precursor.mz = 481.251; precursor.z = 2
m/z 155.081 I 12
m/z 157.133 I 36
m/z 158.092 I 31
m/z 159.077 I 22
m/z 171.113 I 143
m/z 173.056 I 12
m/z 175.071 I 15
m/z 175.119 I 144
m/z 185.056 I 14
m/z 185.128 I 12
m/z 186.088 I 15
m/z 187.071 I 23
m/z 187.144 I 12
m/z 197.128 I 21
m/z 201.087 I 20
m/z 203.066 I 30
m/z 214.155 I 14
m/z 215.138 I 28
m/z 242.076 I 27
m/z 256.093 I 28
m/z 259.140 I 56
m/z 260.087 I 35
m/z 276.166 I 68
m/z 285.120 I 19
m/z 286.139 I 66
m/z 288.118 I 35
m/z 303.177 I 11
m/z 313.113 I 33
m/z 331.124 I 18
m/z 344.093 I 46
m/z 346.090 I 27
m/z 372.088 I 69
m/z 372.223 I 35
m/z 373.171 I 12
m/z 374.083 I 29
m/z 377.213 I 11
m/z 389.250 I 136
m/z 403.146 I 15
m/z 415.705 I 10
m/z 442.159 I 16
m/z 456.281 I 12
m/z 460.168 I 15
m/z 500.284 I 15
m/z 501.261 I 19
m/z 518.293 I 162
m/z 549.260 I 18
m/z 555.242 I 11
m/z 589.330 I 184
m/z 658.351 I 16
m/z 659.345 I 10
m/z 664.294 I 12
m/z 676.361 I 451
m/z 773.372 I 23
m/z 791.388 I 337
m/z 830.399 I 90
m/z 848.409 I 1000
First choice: IGDSAELTR, almost certain, 99%
Modifications: none
Chemical formula: C39H68N12O16
Share of listed intensity explained: 88%
Bonds covered: 8 of 8
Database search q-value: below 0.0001
Source protein: MaoC family protein/phosphate acetyl/butaryl transferase (SPO0115, Q5LWR7)
Taxon: Ruegeria pomeroyi
Observed mass: 960.487 Da
Residues whose order the peaks leave open: none
Peaks accounted for:
175.12	y1 +R
276.17	y2 +T
389.25	y3 +L
518.29	y4 +E
589.33	y5 +A
676.36	y6 +S
791.39	y7 +D
848.41	y8 +G
171.11	b2 +IG
286.14	b3 +D
373.17	b4 +S
158.09	y1-NH3
259.14	y2-NH3
372.22	y3-NH3
500.28	y4-H2O
501.26	y4-NH3
658.35	y6-H2O
773.37	y7-H2O
830.40	y8-H2O
415.71	y8-H2O++
555.24	b6-H2O
159.08	int. SA
173.06	int. GD
175.07	int. DS-CO
185.06	int. DS-H2O
187.14	int. LT-CO
197.13	int. LT-H2O
201.09	int. AE
203.07	int. DS
215.14	int. LT
242.08	int. GDS-H2O
260.09	int. GDS
288.12	int. SAE
331.12	int. GDSA
403.15	int. DSAE

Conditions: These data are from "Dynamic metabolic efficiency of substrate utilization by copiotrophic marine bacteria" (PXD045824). Species in the dataset: Alteromonas macleodii and Ruegeria pomeroyi DSS-3. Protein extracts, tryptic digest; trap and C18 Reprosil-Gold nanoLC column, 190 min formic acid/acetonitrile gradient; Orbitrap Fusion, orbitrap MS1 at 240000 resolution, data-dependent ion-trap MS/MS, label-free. Experimental condition: strain: DSS-3; material: cells; medium: acetate. The protease used was trypsin. The peptides were measured on Orbitrap Fusion.